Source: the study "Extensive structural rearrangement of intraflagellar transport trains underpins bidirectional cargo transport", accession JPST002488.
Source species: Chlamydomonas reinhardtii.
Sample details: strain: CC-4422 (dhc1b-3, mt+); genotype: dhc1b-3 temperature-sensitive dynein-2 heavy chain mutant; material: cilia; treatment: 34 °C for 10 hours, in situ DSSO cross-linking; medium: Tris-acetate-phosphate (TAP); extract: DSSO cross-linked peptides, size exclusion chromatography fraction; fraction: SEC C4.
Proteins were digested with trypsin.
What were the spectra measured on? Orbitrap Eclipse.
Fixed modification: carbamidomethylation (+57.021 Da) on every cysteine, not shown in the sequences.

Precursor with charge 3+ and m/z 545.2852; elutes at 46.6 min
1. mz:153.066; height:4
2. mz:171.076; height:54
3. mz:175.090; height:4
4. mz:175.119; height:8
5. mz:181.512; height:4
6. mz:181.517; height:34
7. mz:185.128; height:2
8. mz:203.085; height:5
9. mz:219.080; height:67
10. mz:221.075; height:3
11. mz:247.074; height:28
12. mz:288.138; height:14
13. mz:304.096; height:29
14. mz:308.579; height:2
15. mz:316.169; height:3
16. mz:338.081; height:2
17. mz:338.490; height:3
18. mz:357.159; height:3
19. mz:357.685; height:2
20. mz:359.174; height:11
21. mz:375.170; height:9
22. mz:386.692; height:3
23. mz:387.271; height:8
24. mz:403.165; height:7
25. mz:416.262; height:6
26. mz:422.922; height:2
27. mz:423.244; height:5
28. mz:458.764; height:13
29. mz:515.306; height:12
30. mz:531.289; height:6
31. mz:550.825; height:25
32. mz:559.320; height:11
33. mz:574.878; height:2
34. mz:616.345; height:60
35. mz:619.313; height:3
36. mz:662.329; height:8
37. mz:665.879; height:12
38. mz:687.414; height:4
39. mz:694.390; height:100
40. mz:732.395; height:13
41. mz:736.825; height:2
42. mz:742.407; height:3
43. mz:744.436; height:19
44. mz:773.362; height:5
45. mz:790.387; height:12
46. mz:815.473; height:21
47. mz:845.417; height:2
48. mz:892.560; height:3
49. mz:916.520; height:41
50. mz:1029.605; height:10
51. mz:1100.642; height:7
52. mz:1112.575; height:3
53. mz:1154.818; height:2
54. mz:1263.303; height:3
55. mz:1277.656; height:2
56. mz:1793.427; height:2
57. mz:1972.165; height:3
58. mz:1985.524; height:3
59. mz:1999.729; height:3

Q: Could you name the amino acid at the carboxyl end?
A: The residue is arginine (R).

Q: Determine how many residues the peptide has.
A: 16 residues.

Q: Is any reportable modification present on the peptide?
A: No, none.

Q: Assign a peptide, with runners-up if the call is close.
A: DMGVMAITAGKGDVIR 99%

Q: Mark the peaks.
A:
694.390,y14++
219.080,a2
616.345,y12++
916.520,y9
304.096,b3
247.074,b2
550.825,y11++
815.473,y8
744.436,y7
288.138,int. MGV
458.764,y9++
515.306,y10++
665.879,y13++
359.174,int. GVMA
559.320,y5
1029.605,y10
375.170,a4
175.119,y1
387.271,y3
1100.642,y11
403.165,b4
203.085,int. MA
175.090,int. MA-CO
687.414,y6
316.169,int. MAI
185.128,int. AI